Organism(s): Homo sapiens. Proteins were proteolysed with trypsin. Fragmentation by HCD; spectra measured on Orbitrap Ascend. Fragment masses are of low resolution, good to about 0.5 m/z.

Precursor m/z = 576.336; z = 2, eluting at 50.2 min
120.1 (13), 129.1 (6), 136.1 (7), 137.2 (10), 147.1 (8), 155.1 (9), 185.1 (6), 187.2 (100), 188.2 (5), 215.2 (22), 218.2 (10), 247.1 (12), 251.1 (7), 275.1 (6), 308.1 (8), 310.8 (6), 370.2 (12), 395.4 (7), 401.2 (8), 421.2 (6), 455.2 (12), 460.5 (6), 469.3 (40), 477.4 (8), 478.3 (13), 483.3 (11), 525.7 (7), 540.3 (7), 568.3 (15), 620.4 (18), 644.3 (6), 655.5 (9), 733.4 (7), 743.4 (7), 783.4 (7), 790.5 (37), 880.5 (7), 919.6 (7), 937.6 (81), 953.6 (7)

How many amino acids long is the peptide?
10 amino acid residues.

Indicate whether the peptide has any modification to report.
Yes, as follows: a heavy SILAC label on K10.

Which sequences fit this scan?
TLFGLHLSQK[+8.0142] (confidence 0.99)

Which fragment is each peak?
a_2 (187.2), y_8 (937.6), y_8++ (469.3), y_7 (790.5), b_2 (215.2), y_5 (620.4), imm F (120.1), y_3 (370.2), y_4 (483.3), y_1-H2O (137.2), y_1 (155.1), b_4-H2O (401.2), y_8-H2O (919.6), y_6 (733.4), y_5++ (310.8)

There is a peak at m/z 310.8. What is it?
m/z 310.8 = y_5++; the last 5 residues (HLSQK), charge 2+.